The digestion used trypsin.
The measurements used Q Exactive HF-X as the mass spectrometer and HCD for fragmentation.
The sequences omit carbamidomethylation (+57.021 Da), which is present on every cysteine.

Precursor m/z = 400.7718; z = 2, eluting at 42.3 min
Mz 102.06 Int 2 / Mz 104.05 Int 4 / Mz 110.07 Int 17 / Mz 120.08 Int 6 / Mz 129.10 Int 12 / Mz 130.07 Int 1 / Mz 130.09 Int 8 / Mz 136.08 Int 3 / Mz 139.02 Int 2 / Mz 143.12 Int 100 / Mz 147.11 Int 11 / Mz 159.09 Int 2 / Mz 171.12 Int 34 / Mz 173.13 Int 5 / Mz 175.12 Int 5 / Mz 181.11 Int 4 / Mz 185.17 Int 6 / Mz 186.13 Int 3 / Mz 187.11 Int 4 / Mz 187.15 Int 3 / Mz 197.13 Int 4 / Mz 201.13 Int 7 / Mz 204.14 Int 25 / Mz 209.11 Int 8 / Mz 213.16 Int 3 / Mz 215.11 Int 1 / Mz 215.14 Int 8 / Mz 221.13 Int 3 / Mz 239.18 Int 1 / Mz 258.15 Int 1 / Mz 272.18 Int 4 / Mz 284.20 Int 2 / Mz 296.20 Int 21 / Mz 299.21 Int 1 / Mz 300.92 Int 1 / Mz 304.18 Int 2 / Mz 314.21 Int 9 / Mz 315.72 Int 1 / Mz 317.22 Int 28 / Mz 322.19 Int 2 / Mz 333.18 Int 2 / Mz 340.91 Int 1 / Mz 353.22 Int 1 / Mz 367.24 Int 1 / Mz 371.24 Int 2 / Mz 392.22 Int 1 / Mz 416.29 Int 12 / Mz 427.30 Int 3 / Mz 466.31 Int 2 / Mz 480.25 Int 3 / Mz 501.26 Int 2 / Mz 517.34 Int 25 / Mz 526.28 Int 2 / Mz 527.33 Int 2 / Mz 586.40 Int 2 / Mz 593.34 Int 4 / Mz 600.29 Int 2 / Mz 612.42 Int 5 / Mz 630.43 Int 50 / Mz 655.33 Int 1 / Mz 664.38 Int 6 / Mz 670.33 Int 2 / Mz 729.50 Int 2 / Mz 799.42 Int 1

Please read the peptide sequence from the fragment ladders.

A precursor at m/z 400.7718 with charge 2+ means a neutral mass of 799.529 Da.

Reading from the C-terminal end, the y series starts at water plus a proton (19.018):
y1 147.11: +128.09 = K
y2 204.14: +57.03 = G
y3 317.22: +113.08 = L/I
y4 416.29: +99.07 = V
y5 517.34: +101.05 = T
y6 630.43: +113.09 = L/I
y7 729.50: +99.07 = V
Last y ion to whole peptide (MH+): 71.04 = A

Here is the b series, read from the N-terminus and starting from a proton (1.007):
b2 171.12: +170.11 = a gap, perhaps A + V, or G + L/I
b3 284.20: +113.08 = L/I

AVLTVIGK, calculated mass 799.517 Da, is the peptide that was matched. Telling L from I takes more than these masses.

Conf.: high, 99%
Labelled peaks: y1 = 147.11, y2 = 204.14, y3 = 317.22, y4 = 416.29, y5 = 517.34, y6 = 630.43, y6(2+) = 315.72, y7 = 729.50, b2 = 171.12, b3 = 284.20, y1-18 = 129.10, y1-17 = 130.09, y2-18 = 186.13, y2-17 = 187.11, y3-18 = 299.21, y6-18 = 612.42, b4-18 = 367.24, b5-18 = 466.31, a2 = 143.12, int. TV-28 = 173.13, int. VL-28 = 185.17, int. LT-28 = 187.15, int. LT-18 = 197.13, int. TV = 201.13, int. VL = 213.16, int. LT = 215.14, int. VLT-18 = 296.20, int. VLT = 314.21, int. TVIG = 371.24, int. LTVI = 427.30